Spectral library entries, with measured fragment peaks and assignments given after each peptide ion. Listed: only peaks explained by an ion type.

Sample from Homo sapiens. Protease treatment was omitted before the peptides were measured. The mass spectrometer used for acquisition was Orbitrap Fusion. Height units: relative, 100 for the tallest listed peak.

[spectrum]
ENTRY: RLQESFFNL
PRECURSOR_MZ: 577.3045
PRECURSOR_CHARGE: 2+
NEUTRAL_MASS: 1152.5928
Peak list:
86.10(16%) (immonium L/I) | 87.05(4%) (immonium N) | 102.05(1%) (immonium E) |
120.08(52%) (immonium F) | 132.10(8%) (y1) | 228.13(2%) (y2-H2O) |
229.12(7%) (y2-NH3) | 242.15(2%) (internal LQ) | 246.14(19%) (y2) |
253.17(3%) (b2-NH3) | 262.12(9%) (internal FN) | 270.19(2%) (b2) |
298.66(2%) (b5-H2O²⁺) | 372.19(2%) (b6-H2O²⁺) | 376.19(2%) (y3-NH3) |
381.23(1%) (b3-NH3) | 393.21(7%) (y3) | 398.25(7%) (b3) |
454.74(7%) (b7²⁺) | 499.30(5%) (a4) | 503.24(2%) (b8-NH3²⁺) |
510.27(3%) (b4-NH3) | 527.29(14%) (b4) | 568.30(10%) (parent-H2O²⁺) |
568.79(23%) (parent-NH3²⁺) | 586.33(6%) (a5) | 596.32(10%) (b5-H2O) |
614.33(34%) (b5) | 733.40(46%) (a6) | 743.38(3%) (b6-H2O) |
761.39(100%) (b6) | 880.47(38%) (a7) | 908.46(89%) (b7) |
994.51(4%) (a8) | 1005.47(3%) (b8-NH3) | 1022.50(68%) (b8)
Estimated confidence: 99%

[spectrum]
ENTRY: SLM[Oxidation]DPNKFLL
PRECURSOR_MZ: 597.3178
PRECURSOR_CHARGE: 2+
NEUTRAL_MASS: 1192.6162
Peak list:
87.05(1%) (immonium N) | 120.08(8%) (immonium F) | 132.10(4%) (y1) |
173.13(10%) (a2) | 201.12(2%) (b2) | 212.10(3%) (internal PN) |
233.16(1%) (internal FL-CO) | 243.14(1%) (internal NK) | 245.19(5%) (y2) |
261.16(1%) (internal FL) | 263.07(3%) (internal M[Oxidation]D) | 340.20(5%) (internal PNK) |
455.22(1%) (internal DPNK) | 463.19(2%) (b4) | 475.23(5%) (b8²⁺) |
487.27(4%) (internal PNKF) | 497.26(1%) (y8²⁺) | 523.26(5%) (b9-NH3²⁺) |
600.35(1%) (internal PNKFL) | 674.28(2%) (b6) | 731.44(6%) (y6) |
802.38(4%) (b7) | 846.47(1%) (y7) | 885.45(3%) (b8-CH4SO) |
921.45(2%) (a8) | 931.43(2%) (b8-H2O) | 949.45(33%) (b8) |
993.51(2%) (y8) | 1034.53(13%) (a9) | 1062.53(50%) (b9) |
1193.62(100%) (parent)
Estimated confidence: 99%

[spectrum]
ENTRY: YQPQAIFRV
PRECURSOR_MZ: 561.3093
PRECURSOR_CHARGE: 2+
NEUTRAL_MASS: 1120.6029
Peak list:
86.10(5%) (immonium L/I) | 120.08(2%) (immonium F) | 136.08(19%) (immonium Y) |
226.12(5%) (internal QP) | 275.10(2%) (b2-NH3) | 292.13(15%) (b2) |
297.16(4%) (internal PQA) | 407.24(1%) (y7-NH3²⁺) | 421.26(1%) (y3) |
534.34(3%) (y4) | 552.80(1%) (parent-NH3²⁺) | 605.38(7%) (y5) |
713.41(1%) (internal PQAIFR) | 716.41(1%) (y6-NH3) | 733.44(4%) (y6) |
830.49(100%) (y7) | 941.53(1%) (y8-NH3) | 1004.53(3%) (b8) |
1121.62(52%) (parent)
Estimated confidence: 99%

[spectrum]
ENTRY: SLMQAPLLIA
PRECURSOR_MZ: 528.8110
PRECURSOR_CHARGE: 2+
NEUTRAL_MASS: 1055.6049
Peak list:
86.10(85%) (immonium L/I) | 90.06(3%) (y1) | 101.07(1%) (immonium Q) |
104.05(4%) (immonium M) | 173.13(8%) (a2) | 183.15(4%) (internal PL-CO) |
199.18(4%) (internal LL-CO) | 200.10(2%) (internal QA) | 201.12(7%) (b2) |
203.14(13%) (y2) | 211.14(5%) (internal PL) | 227.18(2%) (internal LL) |
260.11(6%) (internal MQ) | 324.23(4%) (internal PLL) | 331.14(1%) (internal MQA) |
460.22(3%) (b4) | 513.25(2%) (b5-H2O) | 514.23(2%) (b5-NH3) |
526.36(9%) (y5) | 531.26(14%) (b5) | 597.40(4%) (y6) |
741.40(16%) (b7) | 826.49(3%) (a8) | 836.47(4%) (b8-H2O) |
837.46(4%) (b8-NH3) | 854.48(100%) (b8) | 967.56(40%) (b9)
Estimated confidence: 99%

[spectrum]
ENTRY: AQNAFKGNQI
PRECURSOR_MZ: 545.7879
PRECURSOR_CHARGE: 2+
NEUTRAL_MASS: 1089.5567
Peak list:
84.04(22%) (immonium Q-NH3) | 84.08(26%) (immonium K-NH3) | 86.10(41%) (immonium L/I) |
101.07(12%) (immonium Q) | 120.08(37%) (immonium F) | 132.10(9%) (y1) |
183.08(54%) (b2-NH3) | 200.10(100%) (b2) | 297.12(10%) (b3-NH3) |
314.15(18%) (b3) | 385.19(22%) (b4) | 480.24(11%) (b9²⁺) |
559.32(13%) (y5) | 706.39(13%) (y6) | 777.43(15%) (y7) |
891.48(30%) (y8)
Estimated confidence: 99%